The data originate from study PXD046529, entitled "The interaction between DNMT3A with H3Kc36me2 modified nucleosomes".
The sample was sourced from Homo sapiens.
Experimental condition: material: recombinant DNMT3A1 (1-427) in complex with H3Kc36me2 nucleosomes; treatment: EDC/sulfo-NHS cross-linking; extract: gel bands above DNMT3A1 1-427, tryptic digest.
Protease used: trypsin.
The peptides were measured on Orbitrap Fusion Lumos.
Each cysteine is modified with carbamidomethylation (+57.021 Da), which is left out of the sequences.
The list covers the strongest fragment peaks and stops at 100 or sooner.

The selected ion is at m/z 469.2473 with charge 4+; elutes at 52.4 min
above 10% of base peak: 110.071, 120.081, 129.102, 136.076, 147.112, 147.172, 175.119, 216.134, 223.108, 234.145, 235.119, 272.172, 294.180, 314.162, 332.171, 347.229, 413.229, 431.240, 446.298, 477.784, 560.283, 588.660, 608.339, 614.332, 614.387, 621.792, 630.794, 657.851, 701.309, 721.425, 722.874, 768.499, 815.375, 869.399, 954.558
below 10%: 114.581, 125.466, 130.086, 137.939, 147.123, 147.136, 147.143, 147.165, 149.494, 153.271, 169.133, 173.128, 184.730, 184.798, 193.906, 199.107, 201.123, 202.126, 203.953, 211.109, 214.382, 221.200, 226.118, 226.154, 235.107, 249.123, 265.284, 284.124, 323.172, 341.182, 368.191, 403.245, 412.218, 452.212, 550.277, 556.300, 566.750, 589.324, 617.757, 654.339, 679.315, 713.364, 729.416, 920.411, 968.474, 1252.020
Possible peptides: {"HPPVESGDTPKDPAVISK": 0.99}
Monoisotopic mass: 1872.9581 Da
Share of listed intensity explained: 56%
Bond coverage: 12 of 17
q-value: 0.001
Protein match: DNA (cytosine-5)-methyltransferase 3A (DNMT3A, Q9Y6K1)
Position in protein: 57-74
Residues whose order the peaks leave open: H1-P2, G7-T9, P10-K11, P13-A14
Marked peaks: y1+ = 147.112, y2+ = 234.145, y3+ = 347.229, y4+ = 446.298, y6+ = 614.387, y7+ = 729.416, y9+ = 954.558, y9++ = 477.784, y12++ = 614.332, y13++ = 657.851, b2+ = 235.119, b3+ = 332.171, b4+ = 431.240, b5+ = 560.283, b9+ = 920.411, b12++ = 630.794, y1-H2O+ = 129.102, y1-NH3+ = 130.086, y2-H2O+ = 216.134, y14-H2O++ = 713.364, b3-H2O+ = 314.162, b4-H2O+ = 413.229, b12-H2O++ = 621.792, a4+ = 403.245, int(IS-CO) = 173.128, int(TP) = 199.107, int(IS) = 201.123, int(PK) = 226.154, int(DPA) = 284.124, int(PPV) = 294.180, int(PKD) = 341.182, int(KDPA) = 412.218, int(PKDPAV) = 608.339, immonium H = 110.071